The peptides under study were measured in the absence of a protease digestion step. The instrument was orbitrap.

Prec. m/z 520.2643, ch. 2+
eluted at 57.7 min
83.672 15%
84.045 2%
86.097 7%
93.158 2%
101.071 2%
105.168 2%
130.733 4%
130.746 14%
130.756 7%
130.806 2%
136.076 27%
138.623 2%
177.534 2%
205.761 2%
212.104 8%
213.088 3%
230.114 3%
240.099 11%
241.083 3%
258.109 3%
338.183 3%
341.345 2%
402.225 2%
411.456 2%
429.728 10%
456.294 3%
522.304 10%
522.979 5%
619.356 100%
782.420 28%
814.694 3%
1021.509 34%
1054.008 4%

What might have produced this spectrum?
QEYPAIRY (0.99)

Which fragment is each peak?
338.183 is y(2); 522.304 is y(4); 619.356 is y(5); 782.420 is y(6); 258.109 is b(2); 429.728 is b(7)²⁺; 240.099 is b(2)-H2O; 241.083 is b(2)-NH3; 101.071 is a(1); 230.114 is a(2); 84.045 is immonium E-H2O; 86.097 is immonium L/I; 136.076 is immonium Y

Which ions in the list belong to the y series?
y2, y4, y5 and y6.

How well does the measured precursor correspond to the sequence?
The calculated m/z comes out at 520.2640, for an error of +0.6 ppm.